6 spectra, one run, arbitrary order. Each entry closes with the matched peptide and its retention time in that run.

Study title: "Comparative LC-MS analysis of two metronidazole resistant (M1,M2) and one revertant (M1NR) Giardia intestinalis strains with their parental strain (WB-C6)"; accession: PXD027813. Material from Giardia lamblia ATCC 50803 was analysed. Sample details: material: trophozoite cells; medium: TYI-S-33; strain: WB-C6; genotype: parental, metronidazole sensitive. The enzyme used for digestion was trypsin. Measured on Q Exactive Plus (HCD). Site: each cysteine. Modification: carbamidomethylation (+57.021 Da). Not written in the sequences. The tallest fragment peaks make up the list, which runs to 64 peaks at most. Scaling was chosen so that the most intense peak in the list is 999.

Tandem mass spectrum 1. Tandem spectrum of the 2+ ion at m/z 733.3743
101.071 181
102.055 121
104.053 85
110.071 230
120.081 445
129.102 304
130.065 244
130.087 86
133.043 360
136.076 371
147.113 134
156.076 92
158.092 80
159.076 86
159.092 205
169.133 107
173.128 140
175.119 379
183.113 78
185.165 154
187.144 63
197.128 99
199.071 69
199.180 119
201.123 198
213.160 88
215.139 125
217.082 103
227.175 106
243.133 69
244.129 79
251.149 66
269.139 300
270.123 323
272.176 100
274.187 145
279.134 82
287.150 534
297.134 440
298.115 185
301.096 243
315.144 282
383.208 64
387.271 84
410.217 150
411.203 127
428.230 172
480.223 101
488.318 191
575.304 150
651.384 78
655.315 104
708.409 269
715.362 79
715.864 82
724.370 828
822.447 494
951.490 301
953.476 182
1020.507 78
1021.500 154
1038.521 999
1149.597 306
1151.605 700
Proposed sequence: QWLSENGYTIVR
Confidence: 99%
What each peak is: a1 (101.071), E immonium (102.055), Y immonium (136.076), y1-NH3 (158.092), W immonium (159.092), internal LS-CO (173.128), y1 (175.119), internal LS-H2O (183.113), internal IV-CO (185.165), internal TI-CO (187.144), internal TI-H2O (197.128), internal SE-H2O (199.071), internal LS (201.123), internal IV (213.160), internal TI (215.139), internal SE (217.082), y2 (274.187), a2 (287.150), b2-H2O (297.134), b2-NH3 (298.115), b2 (315.144), y3 (387.271), b3-H2O (410.217), b3-NH3 (411.203), b3 (428.230), y4 (488.318), y5 (651.384), y6 (708.409), prec-H2O++ (724.370), y7 (822.447), y8 (951.490), y9-H2O (1020.507), y9-NH3 (1021.500), y9 (1038.521), y10 (1151.605)
tR = 72.1 min

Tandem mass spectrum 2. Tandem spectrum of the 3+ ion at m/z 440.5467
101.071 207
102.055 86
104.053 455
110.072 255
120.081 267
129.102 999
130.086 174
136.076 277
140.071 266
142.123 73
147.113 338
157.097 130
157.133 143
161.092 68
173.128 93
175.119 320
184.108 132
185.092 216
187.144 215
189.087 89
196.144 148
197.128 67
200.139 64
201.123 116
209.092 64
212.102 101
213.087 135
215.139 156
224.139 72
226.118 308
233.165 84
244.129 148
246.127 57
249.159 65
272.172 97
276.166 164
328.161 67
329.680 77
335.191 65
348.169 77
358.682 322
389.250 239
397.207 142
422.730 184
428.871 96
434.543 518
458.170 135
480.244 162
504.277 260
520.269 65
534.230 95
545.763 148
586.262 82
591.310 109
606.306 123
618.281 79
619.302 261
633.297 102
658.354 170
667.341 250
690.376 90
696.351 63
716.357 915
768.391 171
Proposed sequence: QTMDKPDDLTR
Confidence: 99%
What each peak is: a1 (101.071), M immonium (104.053), y1 (175.119), internal LT-CO (187.144), internal LT-H2O (197.128), b2-H2O (212.102), b2-NH3 (213.087), internal LT (215.139), y4-NH3++ (244.129), y2 (276.166), y6++ (358.682), y3 (389.250), y7++ (422.730), prec-H2O+++ (434.543), b4-H2O (458.170), y8++ (480.244), y4 (504.277), y9++ (545.763), b5-H2O (586.262), y5 (619.302), y6 (716.357)
tR = 26.5 min

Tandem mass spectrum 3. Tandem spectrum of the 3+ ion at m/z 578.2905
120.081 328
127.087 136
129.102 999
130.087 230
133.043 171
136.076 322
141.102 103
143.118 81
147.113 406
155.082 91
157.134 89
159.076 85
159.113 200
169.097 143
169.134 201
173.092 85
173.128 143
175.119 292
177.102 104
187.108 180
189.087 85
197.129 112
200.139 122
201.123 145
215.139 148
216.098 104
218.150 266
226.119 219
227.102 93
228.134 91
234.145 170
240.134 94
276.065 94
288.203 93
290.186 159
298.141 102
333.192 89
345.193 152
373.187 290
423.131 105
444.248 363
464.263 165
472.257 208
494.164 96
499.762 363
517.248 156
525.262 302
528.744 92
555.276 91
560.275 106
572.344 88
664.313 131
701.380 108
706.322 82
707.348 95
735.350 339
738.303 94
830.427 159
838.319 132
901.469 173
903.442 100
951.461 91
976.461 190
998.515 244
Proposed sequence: KICDFAPAEEKPEAK
Confidence: 99%
What each peak is: F immonium (120.081), y1-H2O (129.102), y1-NH3 (130.087), C(cam) immonium (133.043), y1 (147.113), y2-H2O (200.139), y2-NH3 (201.123), y2 (218.150), internal APA (240.134), internal PAE (298.141), internal CDF (423.131), y4 (444.248), y9++ (499.762), b4 (517.248), internal PAEEK (555.276), y5 (572.344), b5 (664.313), y6 (701.380), b6 (735.350), y7 (830.427), y8 (901.469), b8 (903.442), y9 (998.515)
tR = 33.7 min

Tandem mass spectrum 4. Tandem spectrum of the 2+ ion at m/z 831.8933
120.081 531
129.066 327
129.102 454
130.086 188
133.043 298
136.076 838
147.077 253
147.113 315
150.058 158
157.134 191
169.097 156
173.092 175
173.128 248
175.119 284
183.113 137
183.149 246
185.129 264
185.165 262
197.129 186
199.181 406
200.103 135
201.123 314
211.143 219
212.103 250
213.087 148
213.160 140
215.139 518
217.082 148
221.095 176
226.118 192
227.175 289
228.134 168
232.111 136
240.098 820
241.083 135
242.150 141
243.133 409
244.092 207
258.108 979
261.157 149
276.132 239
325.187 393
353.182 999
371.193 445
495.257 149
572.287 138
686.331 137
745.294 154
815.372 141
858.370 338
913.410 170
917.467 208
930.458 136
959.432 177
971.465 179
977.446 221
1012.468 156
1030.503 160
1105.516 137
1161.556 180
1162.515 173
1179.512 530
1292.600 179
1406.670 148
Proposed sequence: EQLLSNYENHLTAM
Confidence: 99%
What each peak is: Y immonium (136.076), y1 (150.058), y2 (221.095), b2-H2O (240.098), b2-NH3 (241.083), b2 (258.108), b3-H2O (353.182), b3 (371.193), y5 (572.287), y6 (686.331), y7 (815.372), y10 (1179.512), y11 (1292.600)
tR = 78.1 min

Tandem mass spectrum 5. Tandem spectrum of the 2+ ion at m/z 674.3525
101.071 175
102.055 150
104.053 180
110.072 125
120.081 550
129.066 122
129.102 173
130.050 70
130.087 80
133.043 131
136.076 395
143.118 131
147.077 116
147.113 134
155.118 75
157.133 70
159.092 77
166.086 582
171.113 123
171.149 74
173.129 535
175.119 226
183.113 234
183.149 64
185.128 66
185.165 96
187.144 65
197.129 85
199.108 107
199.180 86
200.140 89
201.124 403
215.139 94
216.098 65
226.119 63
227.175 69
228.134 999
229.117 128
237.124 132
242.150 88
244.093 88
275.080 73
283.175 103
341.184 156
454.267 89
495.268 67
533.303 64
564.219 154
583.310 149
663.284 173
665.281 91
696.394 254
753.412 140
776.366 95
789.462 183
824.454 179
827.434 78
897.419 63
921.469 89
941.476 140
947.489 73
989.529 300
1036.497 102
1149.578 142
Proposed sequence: GAVMPDKIEIGAF
Confidence: 99%
What each peak is: a2 (101.071), E immonium (102.055), M immonium (104.053), F immonium (120.081), b2 (129.066), y1 (166.086), a3 (200.140), b3 (228.134), y2 (237.124), internal IGA (242.150), internal PDK (341.184), internal PDKI (454.267), y9++ (495.268), internal PDKIE (583.310), internal PDKIEI (696.394), b9 (941.476), y9 (989.529)
tR = 84.5 min

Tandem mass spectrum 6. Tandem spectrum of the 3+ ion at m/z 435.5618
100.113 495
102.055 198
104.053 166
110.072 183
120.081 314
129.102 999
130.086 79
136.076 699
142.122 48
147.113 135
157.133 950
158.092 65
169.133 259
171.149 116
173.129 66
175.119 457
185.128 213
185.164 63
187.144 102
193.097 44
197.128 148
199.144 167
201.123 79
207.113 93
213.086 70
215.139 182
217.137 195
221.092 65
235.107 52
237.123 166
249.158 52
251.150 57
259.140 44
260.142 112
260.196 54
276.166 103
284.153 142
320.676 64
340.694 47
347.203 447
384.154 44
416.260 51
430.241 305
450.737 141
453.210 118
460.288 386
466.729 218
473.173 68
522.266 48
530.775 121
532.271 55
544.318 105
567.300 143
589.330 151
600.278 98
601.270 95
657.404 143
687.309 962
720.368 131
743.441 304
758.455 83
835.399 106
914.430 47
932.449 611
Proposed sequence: IMKPDMELATR
Confidence: 99%
What each peak is: E immonium (102.055), M immonium (104.053), y1-NH3 (158.092), y1 (175.119), a2 (217.137), y2-NH3 (259.140), y2 (276.166), b5-H2O++ (284.153), y3 (347.203), y4 (460.288), y8++ (466.729), internal PDME (473.173), y9-NH3++ (522.266), y9++ (530.775), b5-H2O (567.300), y5 (589.330), y6 (720.368), y7 (835.399), y8 (932.449)
tR = 46.2 min